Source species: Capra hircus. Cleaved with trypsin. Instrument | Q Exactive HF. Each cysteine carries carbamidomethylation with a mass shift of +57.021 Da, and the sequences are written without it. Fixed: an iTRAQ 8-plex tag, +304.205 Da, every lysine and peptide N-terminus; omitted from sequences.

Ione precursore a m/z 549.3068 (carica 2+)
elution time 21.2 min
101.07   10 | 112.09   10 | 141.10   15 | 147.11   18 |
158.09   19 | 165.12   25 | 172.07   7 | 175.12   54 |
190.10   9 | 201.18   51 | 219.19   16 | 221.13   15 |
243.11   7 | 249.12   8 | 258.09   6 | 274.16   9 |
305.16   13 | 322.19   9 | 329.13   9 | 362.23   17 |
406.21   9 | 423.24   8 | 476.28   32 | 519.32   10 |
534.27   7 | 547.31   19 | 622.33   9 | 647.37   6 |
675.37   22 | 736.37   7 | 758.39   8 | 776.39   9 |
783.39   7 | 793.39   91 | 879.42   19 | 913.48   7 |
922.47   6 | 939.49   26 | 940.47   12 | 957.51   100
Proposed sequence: GNAQTFR (prob. 90%)
Theoretical neutral mass: 1096.5932 Da | Explained intensity: 35% | Protein: MHC class I antigen (Cahi, A5HTU8) | Order not fixed by the main ion series: none
Annotation:
101.07   10 = Q immonium | 112.09   10 = R-NH3 immonium | 141.10   15 = ? | 147.11   18 = ? |
158.09   19 = y(1)-NH3 | 165.12   25 = ? | 172.07   7 = ? | 175.12   54 = y(1) |
190.10   9 = ? | 201.18   51 = ? | 219.19   16 = ? | 221.13   15 = ? |
243.11   7 = ? | 249.12   8 = ? | 258.09   6 = ? | 274.16   9 = ? |
305.16   13 = y(2)-NH3 | 322.19   9 = y(2) | 329.13   9 = ? | 362.23   17 = b(1) |
406.21   9 = y(3)-NH3 | 423.24   8 = y(3) | 476.28   32 = b(2) | 519.32   10 = a(3) |
534.27   7 = y(4)-NH3 | 547.31   19 = b(3) | 622.33   9 = y(5) | 647.37   6 = a(4) |
675.37   22 = b(4) | 736.37   7 = y(6) | 758.39   8 = ? | 776.39   9 = ? |
783.39   7 = ? | 793.39   91 = ? | 879.42   19 = ? | 913.48   7 = ? |
922.47   6 = ? | 939.49   26 = ? | 940.47   12 = ? | 957.51   100 = ?